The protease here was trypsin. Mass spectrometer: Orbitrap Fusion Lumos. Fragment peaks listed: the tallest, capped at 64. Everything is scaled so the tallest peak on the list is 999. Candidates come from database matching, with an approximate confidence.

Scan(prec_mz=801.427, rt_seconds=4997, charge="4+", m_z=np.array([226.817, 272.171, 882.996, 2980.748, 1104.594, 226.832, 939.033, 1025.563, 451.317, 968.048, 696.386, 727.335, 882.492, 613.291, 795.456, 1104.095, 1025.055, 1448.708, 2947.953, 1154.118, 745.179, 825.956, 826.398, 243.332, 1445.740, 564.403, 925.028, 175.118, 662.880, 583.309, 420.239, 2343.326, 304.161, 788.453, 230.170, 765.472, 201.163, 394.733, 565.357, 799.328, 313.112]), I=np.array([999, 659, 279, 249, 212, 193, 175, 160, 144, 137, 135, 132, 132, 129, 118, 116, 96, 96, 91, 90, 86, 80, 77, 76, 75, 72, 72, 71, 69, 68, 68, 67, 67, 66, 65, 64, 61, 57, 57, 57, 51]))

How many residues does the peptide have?
The peptide has 27 residues.

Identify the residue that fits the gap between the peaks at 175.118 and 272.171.
Subtraction gives 97.053, which matches the residue mass of proline (P) (97.053).

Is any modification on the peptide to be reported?
Yes. To be listed: a TMTpro tag on the N-terminus.

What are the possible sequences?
{"[TMTpro]-DYLVVATTRPETLLGDTGVAVNPEDPR": "99%"}

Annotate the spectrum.
175.118 -> y1, 272.171 -> y2, 420.239 -> b1, 583.309 -> b2, 613.291 -> y5, 696.386 -> b3, 727.335 -> y6, 795.456 -> b4, 825.956 -> b12²⁺, 826.398 -> y7, 882.492 -> b13²⁺, 939.033 -> b14²⁺, 1025.055 -> b16²⁺, 1025.563 -> b16²⁺+i, 1104.095 -> b18²⁺, 1104.594 -> b18²⁺+i